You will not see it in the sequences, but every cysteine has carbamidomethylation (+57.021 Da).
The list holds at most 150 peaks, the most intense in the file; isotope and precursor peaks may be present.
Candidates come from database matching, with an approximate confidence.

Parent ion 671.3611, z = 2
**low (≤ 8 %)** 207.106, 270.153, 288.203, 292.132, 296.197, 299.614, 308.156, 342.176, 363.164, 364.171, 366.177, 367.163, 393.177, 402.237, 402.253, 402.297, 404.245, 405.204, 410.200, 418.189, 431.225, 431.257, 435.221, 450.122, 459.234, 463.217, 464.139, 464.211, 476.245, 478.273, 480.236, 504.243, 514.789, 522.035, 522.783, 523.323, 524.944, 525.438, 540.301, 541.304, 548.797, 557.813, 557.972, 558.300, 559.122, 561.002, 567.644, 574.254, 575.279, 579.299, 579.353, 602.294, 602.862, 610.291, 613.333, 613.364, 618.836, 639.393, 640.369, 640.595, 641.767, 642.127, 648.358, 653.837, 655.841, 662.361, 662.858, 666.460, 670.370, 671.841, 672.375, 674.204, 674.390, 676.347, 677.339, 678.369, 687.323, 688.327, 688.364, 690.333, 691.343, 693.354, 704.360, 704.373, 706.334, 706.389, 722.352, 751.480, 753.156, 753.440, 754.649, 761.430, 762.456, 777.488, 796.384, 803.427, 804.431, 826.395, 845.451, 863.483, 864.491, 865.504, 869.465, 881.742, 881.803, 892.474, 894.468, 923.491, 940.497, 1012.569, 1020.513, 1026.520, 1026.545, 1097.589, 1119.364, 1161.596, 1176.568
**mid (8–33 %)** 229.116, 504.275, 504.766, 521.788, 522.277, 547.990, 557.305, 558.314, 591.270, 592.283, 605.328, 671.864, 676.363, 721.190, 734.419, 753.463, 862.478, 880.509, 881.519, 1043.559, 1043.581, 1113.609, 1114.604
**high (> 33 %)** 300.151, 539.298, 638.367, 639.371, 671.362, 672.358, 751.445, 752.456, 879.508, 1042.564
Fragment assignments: b2 (229.12); y2 (288.20); b3 (300.15); internal-AYQ (363.16); y3 (402.25); a4 (435.22); b4 (463.22); internal-IAYQ (476.25); internal-QLVH (478.27); internal-YQLV (504.28); y8²⁺ (521.79); y4-NH3 (522.28); y4 (539.30); y4 isotope (540.30); y9-NH3²⁺ (548.80); y9²⁺ (557.31); b5-NH3 (574.25); b5 (591.27); y10-NH3²⁺ (605.33); y5 (638.37); y5 isotope (639.37); y5 2nd isotope (640.37); prec-H2O²⁺ (662.36); prec-NH3²⁺ (662.86); prec²⁺ (671.36); prec²⁺ isotope (671.86); a6 (676.36); b6-NH3 (687.32); b6-NH3 isotope (688.33); b6 (704.36); y6-NH3 (734.42); y6 (751.45); b7 (803.43); b7 isotope (804.43); y7-NH3 (862.48); y7-NH3 isotope (863.48); y7 (879.51); y7 isotope (880.51); y7 2nd isotope (881.52); b8 (940.50); y8 (1042.56); y8 isotope (1043.56); y9 (1113.61); y9 isotope (1114.60)
Interpretation: DIAYQLVHNIR
P(correct): 99%
Not ruled out: nothing close
Mods: none; Elemental formula: C60H96N18O17; Theoretical neutral mass: 1340.7201 Da; Intensity explained: 59%; Cleavages seen: 8 of 10; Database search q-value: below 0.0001

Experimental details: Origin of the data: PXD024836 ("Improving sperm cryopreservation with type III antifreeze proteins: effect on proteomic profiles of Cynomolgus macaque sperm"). Conditions of this sample: organism: Macaca fascicularis; material: sperm. Proteins were proteolysed with trypsin. The peptides were measured on timsTOF Pro.